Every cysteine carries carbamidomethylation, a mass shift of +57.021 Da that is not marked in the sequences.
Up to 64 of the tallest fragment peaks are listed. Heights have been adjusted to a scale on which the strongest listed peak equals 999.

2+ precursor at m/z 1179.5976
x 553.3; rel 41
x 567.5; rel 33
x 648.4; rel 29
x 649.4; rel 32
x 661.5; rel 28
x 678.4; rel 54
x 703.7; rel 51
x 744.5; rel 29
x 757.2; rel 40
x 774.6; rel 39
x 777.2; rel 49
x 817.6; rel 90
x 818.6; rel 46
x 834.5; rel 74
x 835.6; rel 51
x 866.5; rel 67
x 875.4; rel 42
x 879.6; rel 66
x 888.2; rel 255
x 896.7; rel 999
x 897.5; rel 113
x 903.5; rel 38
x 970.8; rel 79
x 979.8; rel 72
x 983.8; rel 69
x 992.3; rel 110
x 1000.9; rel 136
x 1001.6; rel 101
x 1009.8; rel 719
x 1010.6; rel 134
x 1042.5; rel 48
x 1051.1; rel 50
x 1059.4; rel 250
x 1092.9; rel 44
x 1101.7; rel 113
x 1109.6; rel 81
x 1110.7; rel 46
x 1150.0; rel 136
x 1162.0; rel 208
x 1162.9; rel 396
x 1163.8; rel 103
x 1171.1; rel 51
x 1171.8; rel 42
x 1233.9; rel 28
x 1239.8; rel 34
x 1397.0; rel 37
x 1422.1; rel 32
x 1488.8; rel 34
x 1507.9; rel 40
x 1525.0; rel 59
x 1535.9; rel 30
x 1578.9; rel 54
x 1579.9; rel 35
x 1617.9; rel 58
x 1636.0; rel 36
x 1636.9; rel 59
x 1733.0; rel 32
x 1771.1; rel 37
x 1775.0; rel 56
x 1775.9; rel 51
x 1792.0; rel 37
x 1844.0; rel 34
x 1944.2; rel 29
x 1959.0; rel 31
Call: LKVPEPVNQNIYEMNREER (prob. 0.90)
Chemical formula: C101H164N30O33S
Theoretical neutral mass: 2357.1798 Da
Matched intensity: 43%
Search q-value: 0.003
Precursor neutral mass: 2357.181 Da
Fragment matches: y14(2+) = 896.7 | y16(2+) = 1009.8 | y17(2+) = 1059.4 | y16-H2O(2+) or y16-NH3(2+) = 1000.9 | b10-H2O = 1101.7 | y8-NH3 = 1109.6 | y6 = 834.5 | b13 = 1525.0 | y6 13C = 835.6 | y8-NH3 13C = 1110.7 | b13-NH3 = 1507.9 | y14 = 1792.0 | b5 = 567.5

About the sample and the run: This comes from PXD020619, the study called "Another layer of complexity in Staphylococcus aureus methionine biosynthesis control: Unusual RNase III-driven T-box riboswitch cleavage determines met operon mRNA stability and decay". Sample from Staphylococcus aureus subsp. aureus str. Newman. Conditions of this sample: strain: Newman; material: cells; medium: chemically defined medium without methionine; treatment: methionine addition after methionine deprivation; dose: 10 mM methionine. Protease for the digest: trypsin. Fragment tolerance: 0.5 m/z.